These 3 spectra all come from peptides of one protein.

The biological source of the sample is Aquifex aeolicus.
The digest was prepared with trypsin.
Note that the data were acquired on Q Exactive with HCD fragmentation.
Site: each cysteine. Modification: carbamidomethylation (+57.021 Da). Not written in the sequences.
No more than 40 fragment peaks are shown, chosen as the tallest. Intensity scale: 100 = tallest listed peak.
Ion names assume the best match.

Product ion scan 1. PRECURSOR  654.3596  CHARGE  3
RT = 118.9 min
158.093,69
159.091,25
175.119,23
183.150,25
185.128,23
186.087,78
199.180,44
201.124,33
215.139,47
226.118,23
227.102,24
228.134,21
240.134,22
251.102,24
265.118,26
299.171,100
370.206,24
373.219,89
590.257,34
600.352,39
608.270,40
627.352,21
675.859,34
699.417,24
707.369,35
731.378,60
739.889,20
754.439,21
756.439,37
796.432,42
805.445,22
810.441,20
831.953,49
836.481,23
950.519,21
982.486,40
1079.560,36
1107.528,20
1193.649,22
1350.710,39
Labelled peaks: a2 (158.093) | y1 (175.119) | int. AL (185.128) | b2 (186.087) | int. NI (228.134) | b3 (299.171) | b4 (370.206) | y3 (373.219) | y5 (600.352) | y12++ (675.859) | y6 (699.417) | y13-NH3++ (731.378) | y13++ (739.889) | y14++ (796.432) | y15++ (831.953) | y7 (836.481) | y8 (950.519) | y9 (1079.560) | y12 (1350.710)
Leading candidate: NALALQSALENHVNIPTR (0.99)

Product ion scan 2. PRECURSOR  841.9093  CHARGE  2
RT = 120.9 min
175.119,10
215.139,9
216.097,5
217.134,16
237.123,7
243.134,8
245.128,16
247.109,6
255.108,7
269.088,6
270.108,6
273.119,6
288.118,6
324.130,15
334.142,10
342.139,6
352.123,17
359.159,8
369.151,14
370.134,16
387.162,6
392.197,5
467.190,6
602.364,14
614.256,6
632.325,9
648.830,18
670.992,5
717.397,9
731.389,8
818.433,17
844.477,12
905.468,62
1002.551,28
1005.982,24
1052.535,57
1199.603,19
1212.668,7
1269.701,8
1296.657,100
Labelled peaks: y1 (175.119) | b3 (216.097) | int. PF-CO (217.134) | int. PF (245.128) | b4-H2O (255.108) | int. DTA-H2O (270.108) | b4 (273.119) | int. DTA (288.118) | b5-H2O (369.151) | b5-NH3 (370.134) | b5 (387.162) | int. PFF (392.197) | b6-NH3 (467.190) | y6 (602.364) | b7-NH3 (614.256) | y12++ (648.830) | y8 (818.433) | y9 (905.468) | y10 (1052.535) | y11 (1199.603) | y12 (1296.657)
Leading candidate: GGTGNPFFSTDTAAALR (0.99)

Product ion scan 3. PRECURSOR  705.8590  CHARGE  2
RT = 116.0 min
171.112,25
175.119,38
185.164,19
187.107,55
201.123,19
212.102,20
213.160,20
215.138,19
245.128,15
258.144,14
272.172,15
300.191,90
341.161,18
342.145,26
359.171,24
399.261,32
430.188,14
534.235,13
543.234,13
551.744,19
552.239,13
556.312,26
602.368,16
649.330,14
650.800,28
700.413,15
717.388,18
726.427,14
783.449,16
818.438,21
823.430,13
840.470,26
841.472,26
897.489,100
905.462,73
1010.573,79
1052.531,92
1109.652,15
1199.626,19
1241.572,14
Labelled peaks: y1 (175.119) | b2 (212.102) | b3-H2O (341.161) | b3-NH3 (342.145) | b3 (359.171) | y6 (602.368) | y7 (717.388) | y8 (818.438) | y9 (905.462) | y10 (1052.531) | y11 (1199.626)
Leading candidate: NPFFSTDTAAALR (0.90)

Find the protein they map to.
Uridylate kinase (pyrH, O66929).

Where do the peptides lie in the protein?
NALALQSALENHVNIPTR (85-102), GGTGNPFFSTDTAAALR (135-151), NPFFSTDTAAALR (139-151).

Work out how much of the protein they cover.
Coverage = 35/240 residues = 15%.